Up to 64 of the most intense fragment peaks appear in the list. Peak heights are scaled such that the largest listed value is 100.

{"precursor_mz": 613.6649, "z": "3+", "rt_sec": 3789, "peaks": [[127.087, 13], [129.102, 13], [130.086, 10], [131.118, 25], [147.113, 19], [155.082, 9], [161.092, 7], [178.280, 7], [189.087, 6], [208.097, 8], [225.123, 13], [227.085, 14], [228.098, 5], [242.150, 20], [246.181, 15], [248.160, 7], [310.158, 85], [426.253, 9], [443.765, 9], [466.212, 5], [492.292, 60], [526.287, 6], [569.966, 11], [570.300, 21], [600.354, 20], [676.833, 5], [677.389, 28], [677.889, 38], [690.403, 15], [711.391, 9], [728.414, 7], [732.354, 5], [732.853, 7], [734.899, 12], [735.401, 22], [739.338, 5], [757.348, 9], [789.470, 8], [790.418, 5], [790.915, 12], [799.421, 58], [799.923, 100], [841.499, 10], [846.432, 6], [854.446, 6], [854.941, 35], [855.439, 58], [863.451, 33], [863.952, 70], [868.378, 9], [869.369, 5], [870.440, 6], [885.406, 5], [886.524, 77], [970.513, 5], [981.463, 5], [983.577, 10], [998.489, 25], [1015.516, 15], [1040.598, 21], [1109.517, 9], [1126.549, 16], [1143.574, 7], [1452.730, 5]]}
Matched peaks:
147.113 y1
246.181 y2
600.354 y3
728.414 y4
841.499 y5
677.389 y9 2+
734.899 y10 2+
799.421 y11 2+
863.451 y12 2+
242.150 b2
998.489 b8
129.102 y1-H2O
130.086 y1-NH3
711.391 y4-NH3
790.418 y11-H2O 2+
790.915 y11-NH3 2+
854.446 y12-H2O 2+
854.941 y12-NH3 2+
225.123 b2-NH3
739.338 b6-NH3
981.463 b8-NH3
677.889 y9 2+ 13C
799.923 y11 2+ 13C
855.439 y12-NH3 2+ 13C
Sequence: IQEDNRLELQK(bio)VK
Chance of being right: 90%
Runners-up: none
Modifications: biotinylation on K11
Monoisotopic mass: 1837.9720 Da
Explained intensity: 46%
Backbone bonds with an ion: 9 of 12
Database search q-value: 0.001
Source protein: Splicing factor Cactin (Cactin, Q9CS00)
Position in protein: 258-270
Precursor neutral mass: 1837.973 Da
Residues the ladder does not order: N5-E8

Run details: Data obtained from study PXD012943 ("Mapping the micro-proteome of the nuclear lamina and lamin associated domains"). The sample was sourced from Mus musculus. The proteins were cleaved with trypsin. MS2 spectra: HCD, acquired on LTQ Orbitrap.